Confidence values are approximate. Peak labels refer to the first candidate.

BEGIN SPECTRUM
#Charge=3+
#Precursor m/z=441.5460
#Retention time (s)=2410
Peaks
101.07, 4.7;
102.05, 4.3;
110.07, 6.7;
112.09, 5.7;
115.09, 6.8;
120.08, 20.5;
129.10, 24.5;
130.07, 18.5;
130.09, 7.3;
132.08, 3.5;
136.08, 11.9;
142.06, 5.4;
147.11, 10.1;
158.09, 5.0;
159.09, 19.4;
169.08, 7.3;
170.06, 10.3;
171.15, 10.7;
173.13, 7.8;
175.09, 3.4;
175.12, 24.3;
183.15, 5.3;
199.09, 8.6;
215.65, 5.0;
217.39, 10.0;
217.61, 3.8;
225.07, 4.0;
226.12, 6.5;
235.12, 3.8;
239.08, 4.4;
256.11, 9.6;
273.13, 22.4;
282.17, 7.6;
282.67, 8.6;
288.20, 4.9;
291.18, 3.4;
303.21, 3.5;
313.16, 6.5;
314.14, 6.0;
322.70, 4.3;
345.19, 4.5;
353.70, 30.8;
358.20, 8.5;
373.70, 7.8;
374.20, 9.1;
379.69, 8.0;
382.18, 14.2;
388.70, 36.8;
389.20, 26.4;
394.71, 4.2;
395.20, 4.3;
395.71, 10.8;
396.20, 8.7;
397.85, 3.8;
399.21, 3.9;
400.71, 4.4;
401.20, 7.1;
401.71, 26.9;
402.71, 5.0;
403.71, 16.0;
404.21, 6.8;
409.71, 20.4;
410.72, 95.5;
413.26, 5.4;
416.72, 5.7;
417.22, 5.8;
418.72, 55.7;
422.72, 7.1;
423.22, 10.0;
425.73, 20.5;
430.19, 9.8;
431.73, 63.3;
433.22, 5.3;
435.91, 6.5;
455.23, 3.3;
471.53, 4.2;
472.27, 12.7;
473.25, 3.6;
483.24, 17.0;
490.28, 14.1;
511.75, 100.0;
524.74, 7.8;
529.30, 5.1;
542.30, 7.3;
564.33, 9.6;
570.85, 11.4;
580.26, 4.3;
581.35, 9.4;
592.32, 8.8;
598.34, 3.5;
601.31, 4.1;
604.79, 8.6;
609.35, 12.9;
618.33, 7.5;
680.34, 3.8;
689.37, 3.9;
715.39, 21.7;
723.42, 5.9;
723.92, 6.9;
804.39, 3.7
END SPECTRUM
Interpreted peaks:
102.05 → Imm-E
112.09 → Imm-R-NH3
120.08 → Imm-F
158.09 → y1-NH3+
159.09 → Imm-W
175.12 → y1+
215.65 → y3++
273.13 → a2+
345.19 → y5-NH3++
353.70 → y5++
402.71 → y6-NH3++
413.26 → y3-NH3+
433.22 → int FER
483.24 → y8++
511.75 → y9++
542.30 → y4-NH3+
604.79 → y10++
689.37 → y5-NH3+
804.39 → y6-NH3+
Possible peptides: {"NWGGSDFERVR": 0.99}
Modifications: none; Calculated mass: 1321.6163 Da; Cleavages seen: 6 of 10; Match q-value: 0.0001; Source protein: Coiled-coil domain-containing protein 9 (Ccdc9, Q8VC31); Location: 220-230; Observed mass: 1321.616 Da; Residues the ladder does not order: G4-D6, F7-E8, R9-V10

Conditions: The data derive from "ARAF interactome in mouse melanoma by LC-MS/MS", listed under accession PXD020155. Sample source (organism): Mus musculus. Sample details: strain: NRAS-mutated mouse melanoma cells; material: cultured melanoma cells; medium: HAM F-12 with 10% fetal bovine serum; extract: anti-ARAF immunoprecipitation, on-bead tryptic digest. Proteins were cut into peptides with trypsin. Run on Q Exactive HF-X, fragmented with HCD.